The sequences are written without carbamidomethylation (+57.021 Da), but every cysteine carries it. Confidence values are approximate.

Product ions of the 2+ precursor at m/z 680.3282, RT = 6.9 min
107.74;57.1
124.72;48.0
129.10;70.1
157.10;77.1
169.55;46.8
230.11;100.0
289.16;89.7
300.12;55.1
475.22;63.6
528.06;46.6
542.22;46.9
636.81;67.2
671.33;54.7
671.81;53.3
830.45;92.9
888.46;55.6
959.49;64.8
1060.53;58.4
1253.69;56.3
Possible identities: {"SPDTELNKGENR": "confident, 99%"}
Modified residues: none
Theoretical neutral mass: 1358.6426 Da
Mass error: -0.6 ppm
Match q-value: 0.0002
Protein match: Translation initiation factor IF2/IF5 domain-containing protein (ASPBRDRAFT_191860, A0A1L9UV84)
Organism: Aspergillus brasiliensis
Residues the ladder does not order: P2-D3, L6-K8, G9-E10, N11-R12
Ion assignments:
157.10  a2
289.16  y2
300.12  b3
475.22  y4
636.81  y11^2+
671.33  precursor-H2O^2+
671.81  precursor-NH3^2+
830.45  y7
959.49  y8
1060.53  y9

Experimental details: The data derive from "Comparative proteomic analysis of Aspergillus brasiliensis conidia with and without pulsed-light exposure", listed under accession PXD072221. Sample organism: Aspergillus brasiliensis CBS 101740. Recorded for this sample: strain: CBS 101740; material: conidia; treatment: untreated control; dose: 0 J/cm2. Proteolysis was carried out with trypsin. Run on Q Exactive HF.